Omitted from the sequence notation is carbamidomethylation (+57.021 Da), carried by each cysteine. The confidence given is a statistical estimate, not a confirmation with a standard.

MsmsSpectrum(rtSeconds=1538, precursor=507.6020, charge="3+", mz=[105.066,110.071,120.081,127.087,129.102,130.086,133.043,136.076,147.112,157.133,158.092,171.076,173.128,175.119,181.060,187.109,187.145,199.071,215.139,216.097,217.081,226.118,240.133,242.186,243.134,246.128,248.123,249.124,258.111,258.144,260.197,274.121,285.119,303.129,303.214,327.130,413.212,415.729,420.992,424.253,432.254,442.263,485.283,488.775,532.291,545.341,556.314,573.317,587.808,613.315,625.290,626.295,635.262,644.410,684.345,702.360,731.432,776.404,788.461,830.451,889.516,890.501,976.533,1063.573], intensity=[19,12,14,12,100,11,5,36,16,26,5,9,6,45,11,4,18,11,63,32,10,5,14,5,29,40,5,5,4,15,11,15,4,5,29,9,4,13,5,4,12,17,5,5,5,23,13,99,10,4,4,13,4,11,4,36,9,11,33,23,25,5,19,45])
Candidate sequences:
  LESQSSTGSVLEKR	0.99
Intensity explained: 34% | Cleavages seen: 11 of 13 | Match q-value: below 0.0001 | From protein: Uncharacterized protein (DPMN_088340, A0A9D4QX75) | Location: 403-416 | Taxon: Dreissena polymorpha | Measured neutral mass: 1519.784 Da | Residues whose order the peaks leave open: L1-E2, S3-Q4
Labelled peaks:
175.119,y1 +R
303.214,y2 +K
432.254,y3 +E
545.341,y4 +L
644.410,y5 +V
731.432,y6 +S
788.461,y7 +G
889.516,y8 +T
976.533,y9 +S
488.775,y9^2
1063.573,y10 +S
532.291,y10^2
243.134,b2 +LE
158.092,y1-17
587.808,y11-17^2
215.139,a2
285.119,internal-SQS-18
303.129,internal-SQS

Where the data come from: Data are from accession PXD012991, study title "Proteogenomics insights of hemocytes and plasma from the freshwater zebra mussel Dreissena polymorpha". Species sampled: Dreissena polymorpha. Proteins were subjected to digestion with trypsin. Recorded on Q Exactive.